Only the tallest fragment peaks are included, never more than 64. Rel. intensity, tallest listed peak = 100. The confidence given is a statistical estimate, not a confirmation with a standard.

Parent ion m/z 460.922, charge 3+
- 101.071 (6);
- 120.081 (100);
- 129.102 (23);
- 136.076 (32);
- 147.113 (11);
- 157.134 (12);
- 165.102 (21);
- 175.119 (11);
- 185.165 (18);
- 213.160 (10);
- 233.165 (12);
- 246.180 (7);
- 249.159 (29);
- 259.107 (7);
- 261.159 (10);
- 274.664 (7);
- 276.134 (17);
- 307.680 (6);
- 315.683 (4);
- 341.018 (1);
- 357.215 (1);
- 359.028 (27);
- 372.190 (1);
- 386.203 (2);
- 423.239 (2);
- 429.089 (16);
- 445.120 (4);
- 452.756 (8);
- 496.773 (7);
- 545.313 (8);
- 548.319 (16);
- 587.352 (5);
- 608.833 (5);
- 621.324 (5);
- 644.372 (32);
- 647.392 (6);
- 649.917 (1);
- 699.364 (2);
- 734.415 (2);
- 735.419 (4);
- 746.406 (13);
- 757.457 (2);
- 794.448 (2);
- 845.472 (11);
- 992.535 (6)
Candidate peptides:
1. FQIFVDQKEVK (0.99)
Calculated mass: 1379.7449 Da
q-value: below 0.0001
Source protein: 32 kDa GBP (lec-2, Q20684)
Organism: Caenorhabditis elegans
Precursor neutral mass: 1379.744 Da
Assignments: 101.071 = immonium Q, 120.081 = immonium F, 129.102 = y_1-H2O, 147.113 = y_1, 246.180 = y_2, 259.107 = b_2-NH3, 276.134 = b_2, 307.680 = y_5-NH3++, 357.215 = y_3-H2O, 372.190 = b_3-NH3, 386.203 = internal-QKE, 423.239 = y_7++, 496.773 = y_8++, 746.406 = y_6, 845.472 = y_7, 992.535 = y_8

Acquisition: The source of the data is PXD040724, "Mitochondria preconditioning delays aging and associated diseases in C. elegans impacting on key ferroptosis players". Sample origin: Caenorhabditis elegans. Recorded for this sample: material: whole worms; extract: tryptic digest of worm lysate. Proteins were cut into peptides with trypsin. Instrument for these spectra: Q Exactive.